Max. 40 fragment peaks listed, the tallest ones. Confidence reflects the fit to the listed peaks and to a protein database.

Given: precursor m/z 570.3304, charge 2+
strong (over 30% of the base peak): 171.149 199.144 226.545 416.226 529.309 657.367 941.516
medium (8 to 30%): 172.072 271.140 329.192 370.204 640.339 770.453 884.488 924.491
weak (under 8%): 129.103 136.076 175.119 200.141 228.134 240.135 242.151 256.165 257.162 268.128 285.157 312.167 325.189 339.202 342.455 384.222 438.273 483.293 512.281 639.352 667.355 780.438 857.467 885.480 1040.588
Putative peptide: VVGNIQLSPGR
Confidence: 99%
Modifications: none; Formula: C49H86N16O15; Mass error: +0.3 ppm; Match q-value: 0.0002; Neutral mass: 1138.646 Da
Labelled peaks: a2 = 171.15, GN internal = 172.07, y1 = 175.12, b2 = 199.14, NI-CO internal = 200.14, NI internal = 228.13, IQ internal = 242.15, b3 = 256.17, VGN internal = 271.14, GNI internal = 285.16, y3-NH3 = 312.17, y3 = 329.19, b4 = 370.20, VGNI internal = 384.22, y4 = 416.23, b5 = 483.29, y5-NH3 = 512.28, y5 = 529.31, y6-H2O = 639.35, y6-NH3 = 640.34, y6 = 657.37, y7 = 770.45, y8 = 884.49, y9-NH3 = 924.49, y9 = 941.52, y10 = 1040.59

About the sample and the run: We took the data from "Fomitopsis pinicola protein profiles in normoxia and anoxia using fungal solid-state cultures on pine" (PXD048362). The analysed material came from Fomitopsis pinicola. The digesting enzyme was trypsin. Mass spectrometer: Orbitrap Exploris 480.